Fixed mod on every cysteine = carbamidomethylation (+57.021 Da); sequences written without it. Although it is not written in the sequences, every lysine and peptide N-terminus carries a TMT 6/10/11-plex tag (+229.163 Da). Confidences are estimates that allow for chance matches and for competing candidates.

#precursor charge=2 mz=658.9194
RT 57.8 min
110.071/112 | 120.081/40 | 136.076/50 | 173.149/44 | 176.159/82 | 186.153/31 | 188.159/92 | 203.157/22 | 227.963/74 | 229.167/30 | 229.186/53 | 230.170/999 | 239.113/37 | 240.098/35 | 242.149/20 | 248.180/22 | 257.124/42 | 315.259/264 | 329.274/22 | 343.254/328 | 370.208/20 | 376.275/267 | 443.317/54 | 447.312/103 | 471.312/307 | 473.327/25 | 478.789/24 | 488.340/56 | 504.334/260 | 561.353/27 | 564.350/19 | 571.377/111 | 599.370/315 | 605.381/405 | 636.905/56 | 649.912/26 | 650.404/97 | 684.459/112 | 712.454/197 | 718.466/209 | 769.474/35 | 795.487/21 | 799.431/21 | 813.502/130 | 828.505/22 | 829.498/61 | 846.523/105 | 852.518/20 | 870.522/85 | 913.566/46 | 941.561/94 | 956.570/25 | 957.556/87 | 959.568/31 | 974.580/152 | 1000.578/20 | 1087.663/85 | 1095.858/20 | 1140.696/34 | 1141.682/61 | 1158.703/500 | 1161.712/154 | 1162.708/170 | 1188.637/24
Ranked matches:
1. LQQLTGAK (probable)
Modified residues: only the fixed ones; Molecular formula: C53[13C]8H107N13[15N]2O16; Monoisotopic mass: 1315.8229 Da; Bonds covered: 7 of 7; Precursor neutral mass: 1315.824 Da
Peaks accounted for: y1 at 376.28; y2 at 447.31; y3 at 504.33; y4 at 605.38; y5 at 718.47; y6 at 846.52; y7 at 974.58; b1 at 343.25; b2 at 471.31; b3 at 599.37; b4 at 712.45; b5 at 813.50; b6 at 870.52; b7 at 941.56; y6-H2O at 828.51; y6-NH3 at 829.50; y7-H2O at 956.57; y7-NH3 at 957.56; y7-H2O^2 at 478.79; b5-H2O at 795.49; b6-H2O at 852.52; a1 at 315.26; a2 at 443.32; a3 at 571.38; a4 at 684.46; a7 at 913.57; precursor-H2O^2 at 649.91; precursor-NH3^2 at 650.40; int. QL at 242.15; int. QQ at 257.12; int. QQL at 370.21; whole tag at 230.17

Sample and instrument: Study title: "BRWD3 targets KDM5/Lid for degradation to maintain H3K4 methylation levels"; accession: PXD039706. The sample material stems from Drosophila melanogaster. Experimental condition: material: embryos; time: 18-24 h after egg laying; extract: anti-HA immunoprecipitation; mixed conditions: BRWD3-HA IP and Oregon-R control IP, 3 replicates each. Digestion of the proteins employed trypsin. Mass spectrometer: Orbitrap Fusion. Fragmentation method: HCD.